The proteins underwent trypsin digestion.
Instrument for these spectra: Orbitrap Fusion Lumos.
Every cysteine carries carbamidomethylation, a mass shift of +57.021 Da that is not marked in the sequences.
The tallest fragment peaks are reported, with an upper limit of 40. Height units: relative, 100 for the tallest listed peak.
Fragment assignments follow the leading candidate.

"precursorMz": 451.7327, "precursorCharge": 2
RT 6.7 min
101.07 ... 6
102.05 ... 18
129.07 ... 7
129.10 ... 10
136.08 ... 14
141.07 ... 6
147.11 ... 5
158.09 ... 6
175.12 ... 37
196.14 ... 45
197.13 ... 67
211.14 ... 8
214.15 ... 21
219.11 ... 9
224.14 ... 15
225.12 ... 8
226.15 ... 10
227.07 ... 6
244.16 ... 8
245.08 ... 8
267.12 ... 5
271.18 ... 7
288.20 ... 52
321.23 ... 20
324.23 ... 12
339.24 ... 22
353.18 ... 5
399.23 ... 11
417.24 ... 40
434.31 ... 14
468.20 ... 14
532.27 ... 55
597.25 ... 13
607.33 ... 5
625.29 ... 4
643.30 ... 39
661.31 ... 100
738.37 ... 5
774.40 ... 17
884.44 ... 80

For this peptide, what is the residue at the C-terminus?
R (arginine).

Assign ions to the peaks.
y1+ +R at 175.12, y2+ +L at 288.20, y3+ +E at 417.24, y4+ +D at 532.27, y5+ +E at 661.31, y6+ +L at 774.40, y1-NH3+ at 158.09, y2-NH3+ at 271.18, y3-H2O+ at 399.23, y5-H2O+ at 643.30, b2-H2O+ at 224.14, b2-NH3+ at 225.12, b3-H2O+ at 353.18, b4-H2O+ at 468.20, b5-H2O+ at 597.25, a1+ at 101.07, a2+ at 214.15, internal ED-H2O at 227.07, internal ED at 245.08, immonium E at 102.05

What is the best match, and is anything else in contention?
QLEDELR
Match confidence: 0.99

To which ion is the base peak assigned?
m/z 661.31 corresponds to y5+, i.e. the last 5 residues (EDELR), charge 1+.

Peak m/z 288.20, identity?
m/z: 288.20 | Ion: y2+ | Description: the last 2 residues (LR), charge 1+

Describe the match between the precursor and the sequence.
Referenced to the computed m/z of 451.7325, the error is +0.4 ppm.